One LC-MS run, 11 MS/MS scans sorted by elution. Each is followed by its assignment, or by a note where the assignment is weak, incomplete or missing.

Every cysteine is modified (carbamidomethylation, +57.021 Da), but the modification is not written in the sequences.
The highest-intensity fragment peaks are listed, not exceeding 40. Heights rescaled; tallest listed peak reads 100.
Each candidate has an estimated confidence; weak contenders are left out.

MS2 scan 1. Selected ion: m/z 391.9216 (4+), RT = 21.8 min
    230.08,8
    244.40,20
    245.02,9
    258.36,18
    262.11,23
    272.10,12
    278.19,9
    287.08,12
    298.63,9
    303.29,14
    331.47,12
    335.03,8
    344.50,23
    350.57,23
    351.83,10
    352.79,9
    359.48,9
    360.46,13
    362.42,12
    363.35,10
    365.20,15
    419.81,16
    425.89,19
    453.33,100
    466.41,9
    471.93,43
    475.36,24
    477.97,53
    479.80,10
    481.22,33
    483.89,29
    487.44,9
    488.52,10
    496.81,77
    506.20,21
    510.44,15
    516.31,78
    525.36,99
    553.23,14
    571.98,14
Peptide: N[+0.9840]RDEGSYHVDESR [0.80]; NR[+0.9840]DEGSYHVDESR [0.10]
The site of the modification is ambiguous.
Measured neutral mass: 1563.657 Da
Annotation under the best match: y2 at 262.11, b2 at 272.10, y7²⁺ at 453.33, y8²⁺ at 496.81, y4 at 506.20, b4 at 516.31, y9²⁺ at 525.36

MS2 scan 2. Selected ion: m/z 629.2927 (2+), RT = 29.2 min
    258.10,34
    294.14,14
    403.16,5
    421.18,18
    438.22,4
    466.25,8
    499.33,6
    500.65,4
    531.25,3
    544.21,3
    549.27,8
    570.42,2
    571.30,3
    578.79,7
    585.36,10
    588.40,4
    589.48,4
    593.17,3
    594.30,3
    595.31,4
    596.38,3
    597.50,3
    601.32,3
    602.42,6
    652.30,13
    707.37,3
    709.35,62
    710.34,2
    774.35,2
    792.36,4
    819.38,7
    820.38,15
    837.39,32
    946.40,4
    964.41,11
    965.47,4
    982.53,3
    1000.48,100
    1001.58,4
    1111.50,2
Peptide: TK[+27.9949]YQGGEGDFK [0.90]
Formula: C55H80N14O20
Precursor mass error: +2.8 ppm
Measured neutral mass: 1256.571 Da
Order not shown by the fragments: G8-D9
Annotation: b2 at 258.10, y2 at 294.14, b3-H2O at 403.16, b3 at 421.18, y4 at 466.25, y9²⁺ at 500.65, b4-H2O at 531.25, b4 at 549.27, y10²⁺ at 578.79, b5-H2O at 588.40, y5 at 595.31, y6 at 652.30, y7 at 709.35, y7 iso1 at 710.34, b7-H2O at 774.35, b7 at 792.36, y8-H2O at 819.38, y8-NH3 at 820.38, y8 at 837.39, b9-H2O at 946.40, b9 at 964.41, b9 iso1 at 965.47, y9-H2O at 982.53, y9 at 1000.48, y9 iso1 at 1001.58, b10 at 1111.50

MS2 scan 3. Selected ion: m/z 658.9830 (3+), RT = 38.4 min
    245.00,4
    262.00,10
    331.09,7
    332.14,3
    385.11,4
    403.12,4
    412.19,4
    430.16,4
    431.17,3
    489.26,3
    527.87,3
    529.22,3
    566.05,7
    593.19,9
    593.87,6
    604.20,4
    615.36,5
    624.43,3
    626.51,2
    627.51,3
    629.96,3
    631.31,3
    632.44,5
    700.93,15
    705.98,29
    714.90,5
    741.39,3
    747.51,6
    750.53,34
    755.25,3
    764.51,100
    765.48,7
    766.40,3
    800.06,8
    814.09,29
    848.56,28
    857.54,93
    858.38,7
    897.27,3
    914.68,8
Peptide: FNSVVT[+27.9949]NPQGHYNPSTGK [0.35]
Measured neutral mass: 1973.927 Da
Annotation: b2 at 262.00, b3-H2O at 331.09, b4-H2O at 430.16, y5 at 489.26, b5-H2O at 529.22, y11²⁺ at 593.19, y13-H2O²⁺ at 705.98, y13²⁺ at 714.90, y14²⁺ at 764.51, y15²⁺ at 814.09, y16-H2O²⁺ at 848.56, y16²⁺ at 857.54, y17²⁺ at 914.68

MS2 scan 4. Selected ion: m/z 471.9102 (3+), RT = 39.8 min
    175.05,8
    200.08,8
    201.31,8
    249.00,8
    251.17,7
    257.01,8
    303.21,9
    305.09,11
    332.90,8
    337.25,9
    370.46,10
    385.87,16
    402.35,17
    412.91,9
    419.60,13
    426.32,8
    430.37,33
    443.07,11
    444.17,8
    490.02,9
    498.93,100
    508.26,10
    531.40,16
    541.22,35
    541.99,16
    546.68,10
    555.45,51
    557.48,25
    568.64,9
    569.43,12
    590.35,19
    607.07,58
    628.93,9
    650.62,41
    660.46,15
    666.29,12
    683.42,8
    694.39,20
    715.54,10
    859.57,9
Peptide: [+27.9949]-EFLHAQEEVKR [0.85]
Formula: C62H96N18O20
Precursor mass error: +2.8 ppm
Measured neutral mass: 1412.709 Da
Order not shown by the fragments: A5-Q6
Annotation: y1 at 175.05, y2 at 303.21, b2 at 305.09, y6-H2O²⁺ at 385.87, y3 at 402.35, y7²⁺ at 430.37, y8²⁺ at 498.93, y4 at 531.40, y9²⁺ at 555.45, y10²⁺ at 628.93, y5 at 660.46, y7 at 859.57

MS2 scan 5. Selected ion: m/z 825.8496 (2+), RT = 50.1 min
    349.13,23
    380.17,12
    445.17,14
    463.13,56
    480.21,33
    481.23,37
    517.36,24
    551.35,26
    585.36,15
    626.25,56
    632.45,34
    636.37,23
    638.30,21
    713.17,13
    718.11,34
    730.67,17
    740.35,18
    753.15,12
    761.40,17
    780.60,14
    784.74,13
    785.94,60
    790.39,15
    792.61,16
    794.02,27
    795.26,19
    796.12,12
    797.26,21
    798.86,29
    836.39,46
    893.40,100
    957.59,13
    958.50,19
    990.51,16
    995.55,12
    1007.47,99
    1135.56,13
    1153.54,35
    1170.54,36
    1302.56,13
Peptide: [+27.9949]-MGYTYNGPTSAMSSR [0.90]
Formula: C68H103N19O25S2
Precursor mass error: +2.0 ppm
Protein: Claudin-10 (Cldn10, Q9Z0S6)
Measured neutral mass: 1649.685 Da
Order not shown by the fragments: M1-G2, P8-T9, S13-R15
Annotation: y3 at 349.13, b3 at 380.17, b4-H2O at 463.13, y4 at 480.21, b4 at 481.23, y5 at 551.35, b5-H2O at 626.25, y12²⁺ at 636.37, y6 at 638.30, y13²⁺ at 718.11, b6-H2O at 740.35, b7-H2O at 797.26, y8 at 836.39, y9 at 893.40, y10-NH3 at 990.51, y10 at 1007.47, y11-NH3 or b11-H2O at 1153.54, y11 at 1170.54, b12 at 1302.56

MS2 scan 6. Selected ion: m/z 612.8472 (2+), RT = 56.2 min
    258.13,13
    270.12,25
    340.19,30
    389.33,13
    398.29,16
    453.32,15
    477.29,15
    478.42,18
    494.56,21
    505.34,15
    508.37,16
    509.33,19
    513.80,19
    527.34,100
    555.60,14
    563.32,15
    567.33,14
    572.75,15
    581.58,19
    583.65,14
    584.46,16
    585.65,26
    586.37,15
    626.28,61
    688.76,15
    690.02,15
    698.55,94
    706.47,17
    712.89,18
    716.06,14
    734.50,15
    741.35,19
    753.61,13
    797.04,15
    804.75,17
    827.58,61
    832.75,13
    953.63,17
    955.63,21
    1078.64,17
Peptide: [+27.9949]-VAAQEVPIEIK [0.90]
Formula: C55H93N13O18
Precursor mass error: +3.0 ppm
Protein: Acyl-coenzyme A thioesterase 8 (Acot8, P58137)
Measured neutral mass: 1223.680 Da
Order not shown by the fragments: V1-A2, P7-I8, E9-I10
Annotation: b3 at 270.12, y3 at 389.33, b4 at 398.29, y8²⁺ at 478.42, b5-H2O at 509.33, y9²⁺ at 513.80, b5 at 527.34, b6 at 626.28, y6 at 698.55, b7-NH3 at 706.47, y7 at 827.58, y8 at 955.63, b10 at 1078.64

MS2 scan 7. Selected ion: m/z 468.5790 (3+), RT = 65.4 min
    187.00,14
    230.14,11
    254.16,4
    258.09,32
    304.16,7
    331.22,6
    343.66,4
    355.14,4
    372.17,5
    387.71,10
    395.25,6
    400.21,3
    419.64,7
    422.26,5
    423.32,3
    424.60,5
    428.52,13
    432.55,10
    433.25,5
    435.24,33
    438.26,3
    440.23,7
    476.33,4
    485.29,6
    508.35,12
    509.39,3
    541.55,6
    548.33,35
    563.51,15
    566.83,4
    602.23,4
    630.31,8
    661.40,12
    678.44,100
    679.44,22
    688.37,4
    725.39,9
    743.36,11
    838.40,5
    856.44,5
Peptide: EAASN[+0.9840]GVLLLMER [0.95]
Formula: C59H102N16O21S
Precursor mass error: +1.8 ppm
Measured neutral mass: 1402.715 Da
Order not shown by the fragments: E1-A3, S4-V7, E12-R13
Annotation: b3-H2O at 254.16, y2 at 304.16, b8²⁺ at 372.17, y6²⁺ at 387.71, y7-H2O²⁺ or b9²⁺ at 428.52, y3 at 435.24, b10-H2O²⁺ at 476.33, b10²⁺ at 485.29, y4 at 548.33, y10²⁺ at 566.83, b7 at 630.31, y5 at 661.40, b8-H2O at 725.39, b8 at 743.36, b9 at 856.44

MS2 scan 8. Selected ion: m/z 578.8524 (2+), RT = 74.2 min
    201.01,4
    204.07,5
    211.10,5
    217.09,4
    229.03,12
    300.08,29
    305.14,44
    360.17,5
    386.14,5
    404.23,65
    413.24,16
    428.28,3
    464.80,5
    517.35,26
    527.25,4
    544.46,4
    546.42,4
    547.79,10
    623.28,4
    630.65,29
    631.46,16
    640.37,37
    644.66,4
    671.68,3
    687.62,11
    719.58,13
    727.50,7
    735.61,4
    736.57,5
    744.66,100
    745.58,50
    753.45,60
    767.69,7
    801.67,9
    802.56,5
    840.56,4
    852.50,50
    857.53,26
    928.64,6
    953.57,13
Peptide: [+27.9949]-TVALNLLVTGK [0.85]
Formula: C52H93N13O16
Precursor mass error: +3.4 ppm
Measured neutral mass: 1155.690 Da
Order not shown by the fragments: T1-V2, G10-K11
Annotation: a2 at 201.01, y2 at 204.07, b2-H2O at 211.10, b2 at 229.03, b3 at 300.08, y3 at 305.14, y4-H2O at 386.14, y4 at 404.23, b4 at 413.24, y9²⁺ at 464.80, y5 at 517.35, b5 at 527.25, b6-NH3 at 623.28, b6 at 640.37, y7-NH3 at 727.50, b7-NH3 at 736.57, y7 at 744.66, y7 iso1 at 745.58, b7 at 753.45, y8-NH3 at 840.56, b8 at 852.50, y8 at 857.53, y9 at 928.64, b9 at 953.57

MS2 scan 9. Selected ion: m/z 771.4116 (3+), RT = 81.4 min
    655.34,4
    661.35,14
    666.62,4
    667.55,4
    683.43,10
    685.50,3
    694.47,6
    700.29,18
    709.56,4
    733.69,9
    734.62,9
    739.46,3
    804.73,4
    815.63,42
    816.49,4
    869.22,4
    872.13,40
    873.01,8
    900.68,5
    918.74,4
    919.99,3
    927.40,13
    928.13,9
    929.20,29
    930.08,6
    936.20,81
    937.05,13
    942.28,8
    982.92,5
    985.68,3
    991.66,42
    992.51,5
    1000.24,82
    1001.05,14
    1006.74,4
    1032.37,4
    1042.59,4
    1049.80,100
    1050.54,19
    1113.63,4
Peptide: TLVQQLYTTLCIE[-18.0106]QHQLNK [0.25]; TLVQQLYTT[-18.0106]LCIEQHQLNK [0.05]; TLVQQLYT[-18.0106]TLCIEQHQLNK [0.05]
The site of the modification is ambiguous.
Measured neutral mass: 2311.213 Da
Annotation under the best match: b11²⁺ at 661.35, b6 or y11²⁺ at 683.43, y17³⁺ at 700.29, y12²⁺ at 733.69, y13²⁺ at 815.63, y14²⁺ at 872.13, y15²⁺ at 936.20, y8 at 991.66, y8 iso1 at 992.51, y16²⁺ at 1000.24, y17²⁺ at 1049.80

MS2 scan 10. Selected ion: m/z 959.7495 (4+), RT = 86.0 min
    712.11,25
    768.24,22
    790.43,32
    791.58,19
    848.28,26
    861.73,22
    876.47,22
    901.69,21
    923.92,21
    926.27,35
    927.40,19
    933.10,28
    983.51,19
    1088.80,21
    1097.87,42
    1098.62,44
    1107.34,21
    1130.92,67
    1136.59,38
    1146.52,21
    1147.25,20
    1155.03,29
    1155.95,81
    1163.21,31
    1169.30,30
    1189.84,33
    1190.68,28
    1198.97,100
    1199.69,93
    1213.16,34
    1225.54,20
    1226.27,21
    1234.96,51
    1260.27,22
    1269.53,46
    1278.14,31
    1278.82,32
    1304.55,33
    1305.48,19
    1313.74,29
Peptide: VTLDPELEEALASASDTELYDLAAVLGVHNLLNNPK at M+1 [0.35]; VTLDPELEEALASASDTELYDLAAVLGVHNLLN[+0.9840]NPK [0.05]; VTLDPELEEALASASDTELYDLAAVLGVHN[+0.9840]LLNNPK [0.05]; VTLDPELEEALASASDTELYDLAAVLGVHNLLNN[+0.9840]PK [0.05]
Measured neutral mass: 3834.969 Da (M+1 peak)
Annotation under the best match: b7 at 768.24, y17²⁺ at 926.27, y20²⁺ at 1097.87, y32³⁺ at 1136.59, y21²⁺ at 1155.03, y22²⁺ at 1198.97, y24²⁺ at 1278.14

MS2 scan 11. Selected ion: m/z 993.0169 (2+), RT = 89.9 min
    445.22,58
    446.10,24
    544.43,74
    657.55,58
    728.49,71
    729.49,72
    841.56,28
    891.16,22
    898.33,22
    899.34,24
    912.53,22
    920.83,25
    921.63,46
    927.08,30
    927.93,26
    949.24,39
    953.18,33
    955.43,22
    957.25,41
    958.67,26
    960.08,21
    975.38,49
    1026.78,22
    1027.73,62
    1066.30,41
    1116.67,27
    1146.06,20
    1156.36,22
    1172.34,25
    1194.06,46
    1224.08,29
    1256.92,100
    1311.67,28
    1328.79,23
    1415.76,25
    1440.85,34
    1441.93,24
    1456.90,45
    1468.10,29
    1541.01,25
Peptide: unknown
Measured neutral mass: 1984.019 Da

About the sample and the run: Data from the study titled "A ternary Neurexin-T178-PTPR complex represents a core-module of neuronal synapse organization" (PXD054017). The study's record names Mus musculus and Rattus norvegicus. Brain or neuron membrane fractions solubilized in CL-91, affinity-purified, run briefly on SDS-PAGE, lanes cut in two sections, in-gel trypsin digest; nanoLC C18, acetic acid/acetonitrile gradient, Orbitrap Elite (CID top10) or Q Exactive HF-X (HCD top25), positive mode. Sample conditions: material: brain membrane fraction; treatment: affinity purification with anti-NRX1-3; method: Orbitrap Elite, CID top10. Proteolytic enzyme: trypsin. Method used for fragmentation: CID. Expect fragment mass errors of up to 0.5 m/z.